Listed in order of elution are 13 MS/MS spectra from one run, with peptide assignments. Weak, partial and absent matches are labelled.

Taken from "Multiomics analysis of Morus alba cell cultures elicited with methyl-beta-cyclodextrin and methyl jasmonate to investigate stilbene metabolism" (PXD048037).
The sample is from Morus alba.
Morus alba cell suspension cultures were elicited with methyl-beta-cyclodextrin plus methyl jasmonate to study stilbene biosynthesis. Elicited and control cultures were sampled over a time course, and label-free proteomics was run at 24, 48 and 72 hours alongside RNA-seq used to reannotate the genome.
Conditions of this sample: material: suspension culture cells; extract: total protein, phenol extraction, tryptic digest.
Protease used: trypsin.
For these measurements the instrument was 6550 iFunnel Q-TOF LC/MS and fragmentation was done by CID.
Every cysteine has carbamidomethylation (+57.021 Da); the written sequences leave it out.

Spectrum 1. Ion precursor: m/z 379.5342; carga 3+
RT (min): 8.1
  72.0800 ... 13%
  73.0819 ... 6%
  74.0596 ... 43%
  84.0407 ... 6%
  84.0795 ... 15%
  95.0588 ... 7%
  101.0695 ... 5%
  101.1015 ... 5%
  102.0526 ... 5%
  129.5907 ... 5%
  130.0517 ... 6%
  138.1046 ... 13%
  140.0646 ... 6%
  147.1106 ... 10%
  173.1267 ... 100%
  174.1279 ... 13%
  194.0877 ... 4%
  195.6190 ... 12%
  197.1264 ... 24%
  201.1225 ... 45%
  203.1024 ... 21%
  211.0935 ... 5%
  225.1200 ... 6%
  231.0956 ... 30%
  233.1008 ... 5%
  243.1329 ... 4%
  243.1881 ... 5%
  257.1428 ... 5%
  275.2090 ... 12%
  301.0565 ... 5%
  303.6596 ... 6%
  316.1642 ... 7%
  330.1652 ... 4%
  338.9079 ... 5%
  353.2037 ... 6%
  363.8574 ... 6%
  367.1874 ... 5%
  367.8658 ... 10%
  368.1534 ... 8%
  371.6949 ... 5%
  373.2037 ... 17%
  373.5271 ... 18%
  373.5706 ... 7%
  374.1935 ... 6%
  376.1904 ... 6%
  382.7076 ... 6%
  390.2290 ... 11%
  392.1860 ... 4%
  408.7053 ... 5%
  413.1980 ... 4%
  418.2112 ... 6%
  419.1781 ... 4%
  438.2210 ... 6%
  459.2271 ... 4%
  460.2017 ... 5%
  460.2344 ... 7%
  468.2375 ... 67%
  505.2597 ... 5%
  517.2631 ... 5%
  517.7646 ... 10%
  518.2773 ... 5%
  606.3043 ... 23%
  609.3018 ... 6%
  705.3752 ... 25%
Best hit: unassigned
Measured neutral mass: 1135.581 Da

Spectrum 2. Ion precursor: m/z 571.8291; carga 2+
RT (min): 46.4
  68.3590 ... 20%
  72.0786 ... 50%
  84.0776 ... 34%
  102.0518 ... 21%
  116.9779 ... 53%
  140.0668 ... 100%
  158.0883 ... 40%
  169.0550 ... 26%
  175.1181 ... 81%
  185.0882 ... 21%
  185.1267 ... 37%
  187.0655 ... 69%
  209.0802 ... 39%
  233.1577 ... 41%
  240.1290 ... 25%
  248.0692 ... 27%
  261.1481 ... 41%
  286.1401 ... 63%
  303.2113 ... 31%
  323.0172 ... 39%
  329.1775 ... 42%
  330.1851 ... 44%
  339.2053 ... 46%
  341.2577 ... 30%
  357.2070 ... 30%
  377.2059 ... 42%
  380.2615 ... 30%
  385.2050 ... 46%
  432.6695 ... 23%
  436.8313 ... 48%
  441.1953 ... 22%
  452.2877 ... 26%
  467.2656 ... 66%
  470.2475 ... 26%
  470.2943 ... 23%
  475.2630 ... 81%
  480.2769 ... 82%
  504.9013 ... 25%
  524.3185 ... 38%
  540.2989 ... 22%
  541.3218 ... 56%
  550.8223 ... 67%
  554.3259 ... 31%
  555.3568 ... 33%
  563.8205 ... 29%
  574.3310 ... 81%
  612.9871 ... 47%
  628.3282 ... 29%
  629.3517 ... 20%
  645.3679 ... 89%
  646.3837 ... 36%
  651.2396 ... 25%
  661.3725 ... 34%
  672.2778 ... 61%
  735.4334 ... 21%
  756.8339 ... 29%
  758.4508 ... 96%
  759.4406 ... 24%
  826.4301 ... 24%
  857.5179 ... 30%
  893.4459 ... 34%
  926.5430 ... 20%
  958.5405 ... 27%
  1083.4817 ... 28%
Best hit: EGVVLAVEK(+43.01)R (highly likely, 85%)
PTMs: carbamylation on K9
Bonds covered: 6 of 9
Measured neutral mass: 1141.644 Da
Order not fixed by the main ion series: E1-V3, E8-K9
Peak identities:
758.4508 y6
645.3679 y5
480.2769 b5-H2O
475.2630 y3
574.3310 y4
175.1181 y1
286.1401 b3
72.0786 V immonium
385.2050 b4
857.5179 y7

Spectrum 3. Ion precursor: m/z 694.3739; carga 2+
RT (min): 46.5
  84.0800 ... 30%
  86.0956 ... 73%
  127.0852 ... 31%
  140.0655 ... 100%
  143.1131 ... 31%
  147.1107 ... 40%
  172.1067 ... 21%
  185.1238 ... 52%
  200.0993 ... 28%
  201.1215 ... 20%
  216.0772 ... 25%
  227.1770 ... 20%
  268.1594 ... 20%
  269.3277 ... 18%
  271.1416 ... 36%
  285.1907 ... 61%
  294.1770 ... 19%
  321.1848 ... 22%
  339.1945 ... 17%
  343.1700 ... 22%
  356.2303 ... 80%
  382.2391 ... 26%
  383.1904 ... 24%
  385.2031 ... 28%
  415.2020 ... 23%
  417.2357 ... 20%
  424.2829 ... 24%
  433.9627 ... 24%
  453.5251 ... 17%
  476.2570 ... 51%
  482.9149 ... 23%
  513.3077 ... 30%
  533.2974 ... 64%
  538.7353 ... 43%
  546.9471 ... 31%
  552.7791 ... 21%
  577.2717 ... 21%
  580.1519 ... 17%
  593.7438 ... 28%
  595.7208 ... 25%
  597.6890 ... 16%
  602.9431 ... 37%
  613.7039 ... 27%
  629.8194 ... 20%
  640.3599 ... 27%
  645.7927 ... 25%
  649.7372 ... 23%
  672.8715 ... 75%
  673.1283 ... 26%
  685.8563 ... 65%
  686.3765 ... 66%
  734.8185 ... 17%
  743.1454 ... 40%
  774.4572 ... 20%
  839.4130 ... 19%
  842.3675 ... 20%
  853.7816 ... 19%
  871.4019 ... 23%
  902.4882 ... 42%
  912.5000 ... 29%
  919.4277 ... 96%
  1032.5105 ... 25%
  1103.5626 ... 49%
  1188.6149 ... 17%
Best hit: LK(+43.01)AINDICAQAK (about even, 40%)
Measured neutral mass: 1386.733 Da
Peak identities:
919.4277 y8
356.2303 b3
86.0956 L/I immonium
685.8563 precursor-NH3 2+
285.1907 b2
1103.5626 y10
147.1107 y1
271.1416 AQA internal
84.0800 K-NH3 immonium
1032.5105 y9
577.2717 y5
201.1215 y2-NH3

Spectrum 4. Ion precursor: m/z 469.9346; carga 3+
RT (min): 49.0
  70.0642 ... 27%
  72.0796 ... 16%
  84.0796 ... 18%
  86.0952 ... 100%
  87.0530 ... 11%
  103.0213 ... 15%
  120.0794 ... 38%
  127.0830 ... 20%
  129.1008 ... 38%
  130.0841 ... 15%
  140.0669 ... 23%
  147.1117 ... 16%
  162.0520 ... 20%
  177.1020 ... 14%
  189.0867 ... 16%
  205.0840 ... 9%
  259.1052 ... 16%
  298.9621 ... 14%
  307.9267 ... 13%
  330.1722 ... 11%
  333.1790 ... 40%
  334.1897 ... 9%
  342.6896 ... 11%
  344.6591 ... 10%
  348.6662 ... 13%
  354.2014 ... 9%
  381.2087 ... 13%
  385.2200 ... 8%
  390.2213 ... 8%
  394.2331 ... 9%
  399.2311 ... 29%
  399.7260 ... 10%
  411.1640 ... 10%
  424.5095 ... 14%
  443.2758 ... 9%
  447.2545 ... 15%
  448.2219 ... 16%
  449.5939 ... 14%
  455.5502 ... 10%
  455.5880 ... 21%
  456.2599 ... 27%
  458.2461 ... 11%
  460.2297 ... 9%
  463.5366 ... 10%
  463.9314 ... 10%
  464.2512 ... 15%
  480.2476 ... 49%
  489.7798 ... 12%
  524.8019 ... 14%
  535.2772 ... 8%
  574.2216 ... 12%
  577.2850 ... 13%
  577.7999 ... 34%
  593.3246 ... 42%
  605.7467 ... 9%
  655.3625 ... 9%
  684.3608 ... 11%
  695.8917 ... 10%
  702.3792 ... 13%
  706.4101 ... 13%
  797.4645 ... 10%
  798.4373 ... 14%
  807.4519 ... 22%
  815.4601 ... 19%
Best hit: VKDSK(+43.01)TLLFGEK (more likely than not, 80%); else VK(+43.01)DSKTLLFGEK (less likely, 5%)
Too few site-determining ions to place the modification firmly.
Measured neutral mass: 1406.782 Da
Peak identities for the first candidate:
86.0952 L/I immonium
480.2476 y4
593.3246 y5
333.1790 y3
129.1008 y1-H2O
120.0794 F immonium
399.2311 b7-H2O 2+
456.2599 b8-NH3 2+
807.4519 y7
815.4601 b7
84.0796 K-NH3 immonium
72.0796 V immonium
147.1117 y1
464.2512 precursor-NH3 3+
130.0841 y1-NH3
798.4373 b7-NH3
702.3792 b6
706.4101 y6
489.7798 y8 2+
342.6896 b6-H2O 2+
684.3608 b6-H2O
399.7260 b7-NH3 2+
463.9314 precursor-H2O 3+
797.4645 b7-H2O

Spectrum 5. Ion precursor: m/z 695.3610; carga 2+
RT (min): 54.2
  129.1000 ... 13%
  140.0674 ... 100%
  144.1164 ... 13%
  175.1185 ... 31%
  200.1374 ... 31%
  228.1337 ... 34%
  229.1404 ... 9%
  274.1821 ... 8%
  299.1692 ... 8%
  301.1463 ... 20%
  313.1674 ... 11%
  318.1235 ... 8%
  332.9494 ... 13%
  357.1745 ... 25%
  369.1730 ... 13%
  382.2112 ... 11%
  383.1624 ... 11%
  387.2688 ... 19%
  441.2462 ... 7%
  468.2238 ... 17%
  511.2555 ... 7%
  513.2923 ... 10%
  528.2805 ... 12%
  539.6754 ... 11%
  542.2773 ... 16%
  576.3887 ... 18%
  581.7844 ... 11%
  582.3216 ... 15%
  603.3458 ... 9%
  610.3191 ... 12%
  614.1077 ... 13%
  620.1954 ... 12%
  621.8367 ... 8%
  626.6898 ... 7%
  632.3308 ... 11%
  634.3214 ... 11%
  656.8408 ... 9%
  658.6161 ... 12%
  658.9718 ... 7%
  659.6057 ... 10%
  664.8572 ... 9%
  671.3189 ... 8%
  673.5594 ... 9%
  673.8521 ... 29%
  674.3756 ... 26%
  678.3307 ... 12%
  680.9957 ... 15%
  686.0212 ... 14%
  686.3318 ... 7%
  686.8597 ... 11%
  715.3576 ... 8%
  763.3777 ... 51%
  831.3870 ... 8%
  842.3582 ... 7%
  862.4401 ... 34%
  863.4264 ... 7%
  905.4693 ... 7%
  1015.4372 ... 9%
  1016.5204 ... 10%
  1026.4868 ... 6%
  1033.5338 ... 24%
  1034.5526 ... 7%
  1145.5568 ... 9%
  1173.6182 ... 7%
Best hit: NLEK(+43.01)VCTDLVR (highly likely, 90%)
PTMs: carbamylation on K4
Bonds covered: 8 of 10
Measured neutral mass: 1388.707 Da
Order not fixed by the main ion series: N1-L2, T7-D8
Peak identities:
763.3777 y6
228.1337 b2
862.4401 y7
200.1374 a2
175.1185 y1
357.1745 b3
1033.5338 y8
387.2688 y3
528.2805 b4
610.3191 b5-NH3
686.8597 precursor-NH3 2+
1016.5204 y8-NH3
1145.5568 y9-NH3
603.3458 y5
274.1821 y2
511.2555 b4-NH3

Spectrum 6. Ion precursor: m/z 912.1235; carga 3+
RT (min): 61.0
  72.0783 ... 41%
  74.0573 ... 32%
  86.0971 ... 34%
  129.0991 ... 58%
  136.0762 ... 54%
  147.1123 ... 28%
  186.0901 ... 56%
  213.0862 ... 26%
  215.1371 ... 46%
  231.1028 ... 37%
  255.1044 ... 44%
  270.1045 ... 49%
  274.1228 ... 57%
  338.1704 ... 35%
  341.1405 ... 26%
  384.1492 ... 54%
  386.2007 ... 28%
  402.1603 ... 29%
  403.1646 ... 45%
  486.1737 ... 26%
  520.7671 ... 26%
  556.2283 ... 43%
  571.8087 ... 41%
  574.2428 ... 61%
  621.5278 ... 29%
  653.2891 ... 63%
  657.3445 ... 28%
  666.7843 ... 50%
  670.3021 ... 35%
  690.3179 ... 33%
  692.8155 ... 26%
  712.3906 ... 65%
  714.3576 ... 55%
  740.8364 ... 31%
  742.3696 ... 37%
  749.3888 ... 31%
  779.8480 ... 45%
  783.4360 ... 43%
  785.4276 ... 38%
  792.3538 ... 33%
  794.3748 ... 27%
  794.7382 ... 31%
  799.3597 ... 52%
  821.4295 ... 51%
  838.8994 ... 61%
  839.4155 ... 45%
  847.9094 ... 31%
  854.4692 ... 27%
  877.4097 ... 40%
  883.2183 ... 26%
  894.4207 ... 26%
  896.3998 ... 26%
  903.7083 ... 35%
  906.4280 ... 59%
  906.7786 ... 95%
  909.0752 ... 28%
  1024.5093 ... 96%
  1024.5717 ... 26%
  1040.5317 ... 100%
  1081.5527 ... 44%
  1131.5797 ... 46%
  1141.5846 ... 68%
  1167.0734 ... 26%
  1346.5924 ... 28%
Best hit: ANSEATLGTYKGDATLTEGAAESLHVK (more likely than not, 75%)
Measured neutral mass: 2733.349 Da
Peak identities:
1040.5317 y10
1024.5093 y20 2+
1141.5846 y11
712.3906 y6
574.2428 b6
838.8994 b17-H2O 2+
906.4280 precursor-NH3 3+
186.0901 b2
136.0762 Y immonium
384.1492 b4-H2O
1131.5797 y22 2+
215.1371 TL internal
839.4155 b17-NH3 2+
255.1044 b3-H2O
783.4360 y7
556.2283 b6-H2O
72.0783 V immonium
670.3021 b7-NH3
86.0971 L/I immonium
690.3179 b14 2+
740.8364 b15 2+
847.9094 b17 2+
402.1603 b4
147.1123 y1
854.4692 y8
520.7671 y10 2+

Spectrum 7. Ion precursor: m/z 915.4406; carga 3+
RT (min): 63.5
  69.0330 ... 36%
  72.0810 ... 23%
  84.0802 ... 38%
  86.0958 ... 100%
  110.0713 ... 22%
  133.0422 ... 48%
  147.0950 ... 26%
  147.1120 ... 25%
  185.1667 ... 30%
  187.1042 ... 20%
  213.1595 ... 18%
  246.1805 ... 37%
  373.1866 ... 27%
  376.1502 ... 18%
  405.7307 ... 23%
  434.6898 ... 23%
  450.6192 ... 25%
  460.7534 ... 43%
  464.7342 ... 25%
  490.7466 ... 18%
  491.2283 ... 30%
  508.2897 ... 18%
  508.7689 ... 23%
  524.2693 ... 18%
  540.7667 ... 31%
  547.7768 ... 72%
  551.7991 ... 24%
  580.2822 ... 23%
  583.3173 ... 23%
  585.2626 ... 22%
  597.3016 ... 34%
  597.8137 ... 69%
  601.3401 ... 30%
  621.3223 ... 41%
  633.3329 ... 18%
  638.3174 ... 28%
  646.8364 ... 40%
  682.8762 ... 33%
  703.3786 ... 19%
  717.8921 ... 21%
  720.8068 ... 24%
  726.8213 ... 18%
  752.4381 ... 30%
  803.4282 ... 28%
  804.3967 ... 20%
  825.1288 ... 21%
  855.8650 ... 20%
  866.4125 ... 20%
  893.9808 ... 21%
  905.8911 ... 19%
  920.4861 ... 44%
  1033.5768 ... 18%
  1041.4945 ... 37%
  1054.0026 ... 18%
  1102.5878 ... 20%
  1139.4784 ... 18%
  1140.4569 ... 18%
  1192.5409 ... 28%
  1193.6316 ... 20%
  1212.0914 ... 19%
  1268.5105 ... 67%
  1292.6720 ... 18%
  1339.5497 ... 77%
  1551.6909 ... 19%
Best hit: VIEK(+43.01)HAAQLCVLAEDCDQPDYVK (less likely, 30%)
Measured neutral mass: 2743.300 Da
Peak identities:
86.0958 L/I immonium
1339.5497 y11
1268.5105 y10
133.0422 C(cam) immonium
920.4861 b8
460.7534 b8 2+
621.3223 y5
646.8364 b11 2+
84.0802 K-NH3 immonium
246.1805 y2
597.3016 b10 2+
185.1667 a2
638.3174 b11-NH3 2+
803.4282 b14 2+
373.1866 LCV internal
147.1120 y1
72.0810 V immonium
110.0713 H immonium
1193.6316 b10
703.3786 b12 2+
1551.6909 y13
1139.4784 y9
1033.5768 b9
1054.0026 b18-NH3 2+
213.1595 b2
508.2897 b9-H2O 2+
1292.6720 b11
524.2693 y4
633.3329 b5-NH3
726.8213 y12 2+
376.1502 PDY internal

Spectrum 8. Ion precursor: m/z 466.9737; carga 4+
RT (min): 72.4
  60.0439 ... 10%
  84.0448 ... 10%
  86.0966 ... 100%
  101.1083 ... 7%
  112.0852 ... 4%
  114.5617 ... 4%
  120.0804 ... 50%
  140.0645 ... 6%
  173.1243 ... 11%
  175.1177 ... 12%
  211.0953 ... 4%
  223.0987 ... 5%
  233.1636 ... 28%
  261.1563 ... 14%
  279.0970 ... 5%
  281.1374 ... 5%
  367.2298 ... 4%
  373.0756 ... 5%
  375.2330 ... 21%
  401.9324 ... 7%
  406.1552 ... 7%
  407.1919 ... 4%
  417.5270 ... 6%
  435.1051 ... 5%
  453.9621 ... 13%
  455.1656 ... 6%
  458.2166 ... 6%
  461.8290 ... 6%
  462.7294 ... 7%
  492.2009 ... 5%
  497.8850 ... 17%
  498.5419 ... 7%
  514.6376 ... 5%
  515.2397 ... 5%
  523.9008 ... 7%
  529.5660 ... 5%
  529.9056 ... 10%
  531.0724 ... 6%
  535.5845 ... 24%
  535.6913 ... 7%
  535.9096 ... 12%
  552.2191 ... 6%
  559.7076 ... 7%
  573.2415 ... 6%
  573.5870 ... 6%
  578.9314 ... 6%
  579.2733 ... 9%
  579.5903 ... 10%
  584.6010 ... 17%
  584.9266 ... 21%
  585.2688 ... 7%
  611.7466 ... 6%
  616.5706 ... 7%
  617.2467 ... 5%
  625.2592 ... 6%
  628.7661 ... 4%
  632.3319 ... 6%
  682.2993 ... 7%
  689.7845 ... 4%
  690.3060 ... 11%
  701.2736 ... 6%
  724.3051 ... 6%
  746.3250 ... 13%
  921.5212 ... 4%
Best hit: LFIGGISYQTDEQSLR with a calcium ion in place of two protons (+37.947 Da); the site is not settled (about even, 40%)
Measured neutral mass: 1863.866 Da
Peak identities:
86.0966 L/I immonium
120.0804 F immonium
233.1636 a2
375.2330 y3
261.1563 b2
746.3250 y13 2+
175.1177 y1
84.0448 E-H2O immonium
60.0439 S immonium
401.9324 y14 4+
632.3319 y5
112.0852 R-NH3 immonium

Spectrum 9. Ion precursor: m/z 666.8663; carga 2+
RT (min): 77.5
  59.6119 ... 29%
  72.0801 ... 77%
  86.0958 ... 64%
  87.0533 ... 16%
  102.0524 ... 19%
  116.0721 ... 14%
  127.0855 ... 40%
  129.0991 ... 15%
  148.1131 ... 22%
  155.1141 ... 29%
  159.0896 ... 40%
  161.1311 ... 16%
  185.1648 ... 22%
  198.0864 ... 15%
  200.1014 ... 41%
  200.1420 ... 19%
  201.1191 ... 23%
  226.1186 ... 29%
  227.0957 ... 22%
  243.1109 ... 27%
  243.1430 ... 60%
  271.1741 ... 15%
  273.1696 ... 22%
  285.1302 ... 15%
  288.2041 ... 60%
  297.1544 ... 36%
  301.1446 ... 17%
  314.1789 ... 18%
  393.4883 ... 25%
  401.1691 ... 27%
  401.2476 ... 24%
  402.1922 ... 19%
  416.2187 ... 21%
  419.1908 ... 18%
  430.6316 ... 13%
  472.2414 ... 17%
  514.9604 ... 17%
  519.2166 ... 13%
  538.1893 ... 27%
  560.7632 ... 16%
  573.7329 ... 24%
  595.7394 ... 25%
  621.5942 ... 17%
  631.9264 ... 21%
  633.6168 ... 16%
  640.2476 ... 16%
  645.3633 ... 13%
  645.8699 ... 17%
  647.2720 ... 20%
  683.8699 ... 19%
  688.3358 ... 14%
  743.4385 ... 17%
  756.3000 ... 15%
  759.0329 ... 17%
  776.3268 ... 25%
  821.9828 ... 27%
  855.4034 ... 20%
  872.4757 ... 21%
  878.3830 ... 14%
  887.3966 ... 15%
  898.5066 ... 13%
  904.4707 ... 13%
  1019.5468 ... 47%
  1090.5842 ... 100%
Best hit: AK(+43.01)AFEIINDLR (more likely than not, 80%); else (+43.01)-AKAFEIINDLR (less likely, 10%)
Too few site-determining ions to place the modification firmly.
Measured neutral mass: 1331.718 Da
Peak identities for the first candidate:
1090.5842 y9
86.0958 L/I immonium
243.1430 b2
288.2041 y2
1019.5468 y8
297.1544 b3-NH3
226.1186 b2-NH3
872.4757 y7
314.1789 b3
743.4385 y6
271.1741 y2-NH3

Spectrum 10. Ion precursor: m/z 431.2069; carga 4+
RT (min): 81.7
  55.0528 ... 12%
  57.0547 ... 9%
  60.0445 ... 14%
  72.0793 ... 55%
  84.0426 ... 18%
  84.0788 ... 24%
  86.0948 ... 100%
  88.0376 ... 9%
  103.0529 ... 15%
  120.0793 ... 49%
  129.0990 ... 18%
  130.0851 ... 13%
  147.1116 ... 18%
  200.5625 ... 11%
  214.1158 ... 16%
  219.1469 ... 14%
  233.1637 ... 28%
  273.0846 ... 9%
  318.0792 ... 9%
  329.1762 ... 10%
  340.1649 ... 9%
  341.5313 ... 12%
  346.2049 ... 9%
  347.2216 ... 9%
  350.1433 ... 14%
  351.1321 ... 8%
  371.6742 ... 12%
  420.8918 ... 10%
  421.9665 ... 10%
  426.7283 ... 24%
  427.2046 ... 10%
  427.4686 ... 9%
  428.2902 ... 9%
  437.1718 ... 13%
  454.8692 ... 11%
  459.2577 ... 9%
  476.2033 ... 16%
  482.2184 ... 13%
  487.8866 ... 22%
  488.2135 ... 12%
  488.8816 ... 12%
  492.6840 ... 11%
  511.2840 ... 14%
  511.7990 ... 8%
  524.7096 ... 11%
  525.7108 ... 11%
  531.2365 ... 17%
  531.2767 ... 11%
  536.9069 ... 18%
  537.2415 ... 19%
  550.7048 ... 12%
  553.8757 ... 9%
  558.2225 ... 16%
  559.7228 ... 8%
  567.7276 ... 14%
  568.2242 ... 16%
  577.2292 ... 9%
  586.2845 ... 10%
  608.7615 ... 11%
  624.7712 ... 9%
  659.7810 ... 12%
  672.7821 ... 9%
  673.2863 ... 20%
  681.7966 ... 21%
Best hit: LFVGGLSFGTDDQSLK + a calcium ion in place of two protons (+37.947 Da) (site open) (about even, 40%)
Measured neutral mass: 1720.798 Da
Peak identities:
86.0948 L/I immonium
72.0793 V immonium
120.0793 F immonium
233.1637 a2
84.0788 K-NH3 immonium
681.7966 y13 2+
673.2863 y13-NH3 2+
84.0426 Q-NH3 immonium
147.1116 y1
214.1158 VGG internal
568.2242 y10 2+
60.0445 S immonium
130.0851 y1-NH3
524.7096 y9 2+
624.7712 y11 2+
347.2216 y3
672.7821 y13-H2O 2+
88.0376 D immonium
559.7228 y10-NH3 2+

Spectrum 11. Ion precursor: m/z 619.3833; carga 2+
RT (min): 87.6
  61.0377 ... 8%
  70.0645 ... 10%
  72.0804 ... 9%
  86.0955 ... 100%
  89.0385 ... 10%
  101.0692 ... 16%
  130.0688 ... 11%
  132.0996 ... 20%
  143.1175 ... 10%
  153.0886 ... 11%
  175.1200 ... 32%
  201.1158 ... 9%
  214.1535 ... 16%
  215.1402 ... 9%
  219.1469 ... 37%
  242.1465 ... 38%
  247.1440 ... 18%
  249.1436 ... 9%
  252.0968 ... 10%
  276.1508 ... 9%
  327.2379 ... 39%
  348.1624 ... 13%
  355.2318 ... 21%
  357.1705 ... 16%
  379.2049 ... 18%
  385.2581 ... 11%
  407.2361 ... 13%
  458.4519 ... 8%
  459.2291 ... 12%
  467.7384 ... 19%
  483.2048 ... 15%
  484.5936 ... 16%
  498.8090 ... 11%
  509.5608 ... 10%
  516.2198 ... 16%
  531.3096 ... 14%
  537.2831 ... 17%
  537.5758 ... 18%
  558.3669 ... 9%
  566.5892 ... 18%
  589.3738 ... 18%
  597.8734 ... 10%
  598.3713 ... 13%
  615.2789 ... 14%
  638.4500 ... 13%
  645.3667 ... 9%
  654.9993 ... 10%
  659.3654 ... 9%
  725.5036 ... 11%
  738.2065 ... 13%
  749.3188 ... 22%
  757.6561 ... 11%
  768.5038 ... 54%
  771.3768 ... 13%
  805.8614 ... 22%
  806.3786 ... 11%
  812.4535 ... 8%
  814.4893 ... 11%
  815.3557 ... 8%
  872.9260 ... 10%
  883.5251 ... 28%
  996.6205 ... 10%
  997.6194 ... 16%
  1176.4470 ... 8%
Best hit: AGIIDPLK(+43.01)VIR (highly likely, 85%)
PTMs: carbamylation on K8
Bonds covered: 5 of 10
Measured neutral mass: 1236.752 Da
Order not fixed by the main ion series: A1-I3, P6-L7, K8-I10
Peak identities:
86.0955 L/I immonium
768.5038 y6
327.2379 a4
242.1465 b3
175.1200 y1
883.5251 y7
355.2318 b4
101.0692 a2
214.1535 a3
498.8090 y8 2+
70.0645 P immonium
996.6205 y8
72.0804 V immonium
558.3669 y4

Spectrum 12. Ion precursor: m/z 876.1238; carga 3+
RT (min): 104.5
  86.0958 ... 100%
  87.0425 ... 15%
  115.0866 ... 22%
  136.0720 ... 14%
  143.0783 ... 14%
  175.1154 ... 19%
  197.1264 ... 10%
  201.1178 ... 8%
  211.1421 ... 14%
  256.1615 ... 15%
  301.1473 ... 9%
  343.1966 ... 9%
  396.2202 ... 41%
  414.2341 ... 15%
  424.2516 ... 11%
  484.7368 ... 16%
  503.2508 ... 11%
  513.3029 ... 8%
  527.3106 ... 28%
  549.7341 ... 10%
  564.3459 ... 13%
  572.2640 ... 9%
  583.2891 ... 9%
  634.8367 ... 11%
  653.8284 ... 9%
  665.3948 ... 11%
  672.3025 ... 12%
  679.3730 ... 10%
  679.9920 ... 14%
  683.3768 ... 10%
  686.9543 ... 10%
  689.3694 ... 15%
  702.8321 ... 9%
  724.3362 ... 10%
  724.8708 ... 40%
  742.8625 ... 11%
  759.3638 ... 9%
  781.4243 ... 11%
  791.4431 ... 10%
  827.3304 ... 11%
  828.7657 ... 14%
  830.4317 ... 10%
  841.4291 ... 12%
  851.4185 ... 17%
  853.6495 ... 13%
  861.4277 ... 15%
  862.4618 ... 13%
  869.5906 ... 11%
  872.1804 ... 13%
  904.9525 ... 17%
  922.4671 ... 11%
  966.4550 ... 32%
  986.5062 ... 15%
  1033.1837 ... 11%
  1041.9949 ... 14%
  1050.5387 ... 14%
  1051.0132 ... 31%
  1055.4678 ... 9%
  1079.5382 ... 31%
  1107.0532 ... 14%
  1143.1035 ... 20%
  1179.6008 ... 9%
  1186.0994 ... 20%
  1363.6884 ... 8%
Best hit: unidentified
Measured neutral mass: 2625.350 Da

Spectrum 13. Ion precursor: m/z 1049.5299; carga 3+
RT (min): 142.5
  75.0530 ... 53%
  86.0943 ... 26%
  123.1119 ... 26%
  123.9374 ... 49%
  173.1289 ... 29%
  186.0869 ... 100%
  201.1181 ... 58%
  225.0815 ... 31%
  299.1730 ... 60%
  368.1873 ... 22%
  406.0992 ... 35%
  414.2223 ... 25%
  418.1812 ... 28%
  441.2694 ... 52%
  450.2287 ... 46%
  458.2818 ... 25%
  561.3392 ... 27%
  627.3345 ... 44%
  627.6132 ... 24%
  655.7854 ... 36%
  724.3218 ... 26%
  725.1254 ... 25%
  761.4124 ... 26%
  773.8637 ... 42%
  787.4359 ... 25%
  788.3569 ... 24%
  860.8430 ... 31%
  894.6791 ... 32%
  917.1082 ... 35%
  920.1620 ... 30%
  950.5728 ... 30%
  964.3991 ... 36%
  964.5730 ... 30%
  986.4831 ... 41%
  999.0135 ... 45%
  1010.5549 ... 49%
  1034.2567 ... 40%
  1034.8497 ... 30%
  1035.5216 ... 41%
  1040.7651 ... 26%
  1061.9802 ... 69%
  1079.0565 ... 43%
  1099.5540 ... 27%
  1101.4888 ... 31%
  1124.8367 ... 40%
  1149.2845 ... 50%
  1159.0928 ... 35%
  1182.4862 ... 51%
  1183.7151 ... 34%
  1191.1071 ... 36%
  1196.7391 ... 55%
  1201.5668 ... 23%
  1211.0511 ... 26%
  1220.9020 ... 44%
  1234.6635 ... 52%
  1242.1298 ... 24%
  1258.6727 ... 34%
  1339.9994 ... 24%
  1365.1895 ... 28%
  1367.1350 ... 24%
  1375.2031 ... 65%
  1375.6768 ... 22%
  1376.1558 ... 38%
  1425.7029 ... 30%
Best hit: unidentified
Measured neutral mass: 3145.568 Da